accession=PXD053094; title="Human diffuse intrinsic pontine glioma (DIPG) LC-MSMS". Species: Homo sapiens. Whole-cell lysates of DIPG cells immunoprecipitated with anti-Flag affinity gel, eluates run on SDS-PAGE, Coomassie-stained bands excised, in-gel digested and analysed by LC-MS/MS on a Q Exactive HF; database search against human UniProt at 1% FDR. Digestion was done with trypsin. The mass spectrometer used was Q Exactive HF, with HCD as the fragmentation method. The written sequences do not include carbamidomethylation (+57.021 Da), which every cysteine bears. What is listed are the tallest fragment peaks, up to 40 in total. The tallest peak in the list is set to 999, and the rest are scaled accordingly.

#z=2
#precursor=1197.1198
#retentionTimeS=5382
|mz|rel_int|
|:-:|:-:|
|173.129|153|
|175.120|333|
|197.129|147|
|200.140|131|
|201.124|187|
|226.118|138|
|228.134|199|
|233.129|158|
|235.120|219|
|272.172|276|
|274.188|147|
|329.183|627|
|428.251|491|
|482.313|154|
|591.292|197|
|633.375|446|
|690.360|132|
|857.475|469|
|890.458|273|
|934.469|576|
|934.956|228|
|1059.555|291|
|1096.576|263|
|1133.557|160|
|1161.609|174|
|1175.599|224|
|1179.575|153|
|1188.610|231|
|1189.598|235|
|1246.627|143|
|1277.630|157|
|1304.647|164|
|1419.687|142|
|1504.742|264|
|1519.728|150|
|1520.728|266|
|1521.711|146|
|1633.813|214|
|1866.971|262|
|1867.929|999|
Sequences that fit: {"TVQVVPHITDAVQEWVMNQAK": "probable, 90%"}
PTMs: none
Formula: C106H169N29O32S
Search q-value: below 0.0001
Source protein: CTP synthase 2 (CTPS2, Q9NRF8)
Position in protein: 110-130
Residues the ladder does not order: T1-V2, V5-I8, T9-W15, M17-K21
Peaks accounted for:
591.292  y5
690.360  y6 +V
1519.728  y13
201.124  b2 +TV
329.183  b3 +Q
428.251  b4 +V
200.140  y2-H2O
173.129  a2
1188.610  p-NH3++
1520.728  y13 M+1